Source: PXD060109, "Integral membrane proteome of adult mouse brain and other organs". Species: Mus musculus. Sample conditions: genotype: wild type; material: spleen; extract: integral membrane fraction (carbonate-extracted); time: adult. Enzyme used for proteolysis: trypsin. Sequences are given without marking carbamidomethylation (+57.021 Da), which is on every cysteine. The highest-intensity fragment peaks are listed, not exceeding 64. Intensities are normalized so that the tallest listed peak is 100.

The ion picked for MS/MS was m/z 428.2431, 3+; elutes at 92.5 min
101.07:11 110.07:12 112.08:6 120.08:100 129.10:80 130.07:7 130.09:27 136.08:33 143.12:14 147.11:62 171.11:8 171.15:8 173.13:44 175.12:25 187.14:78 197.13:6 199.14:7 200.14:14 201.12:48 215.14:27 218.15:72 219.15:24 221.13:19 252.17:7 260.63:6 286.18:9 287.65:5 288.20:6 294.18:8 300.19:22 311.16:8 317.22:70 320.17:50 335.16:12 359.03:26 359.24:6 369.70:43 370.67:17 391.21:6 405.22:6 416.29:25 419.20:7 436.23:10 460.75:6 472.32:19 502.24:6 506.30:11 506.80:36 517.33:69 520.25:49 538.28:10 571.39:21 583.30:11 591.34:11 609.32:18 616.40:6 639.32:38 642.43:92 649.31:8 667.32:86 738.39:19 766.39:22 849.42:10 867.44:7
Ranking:
  TFRDFVTVVAK [99%]
Molecular formula: C60H95N15O16 | Theoretical neutral mass: 1281.7081 Da | Cleavages seen: 9 of 10 | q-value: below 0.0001 | Taxon: Mus musculus | Observed mass: 1281.707 Da
Fragment matches: imm F at 120.08; b5 at 667.32; y1-H2O at 129.10; y2 at 218.15; y3 at 317.22; y5 at 517.33; y1 at 147.11; b4 at 520.25; y2-NH3 at 201.12; a5 at 639.32; y1-NH3 at 130.09; y4 at 416.29; y3-NH3 at 300.19; b6 at 766.39; a2 at 221.13; a6 at 738.39; internal VA-CO at 143.12; y2-H2O at 200.14; y10++ at 591.34; b7-H2O at 849.42; b5-H2O at 649.31; internal VV-CO at 171.15; internal VA at 171.11; internal FRD at 419.20; b7 at 867.44; internal VV at 199.14; b3 at 405.22; y6 at 616.40; b4-H2O at 502.24; b4++ at 260.63
Likely co-fragmented peptide: TLAVLALR, 2+, precursor 428.78. Ions: y1 at 175.12; b2 at 215.14; b3 at 286.18; y2 at 288.20; y3 at 359.24; y4 at 472.32; y5 at 571.39; y6 at 642.43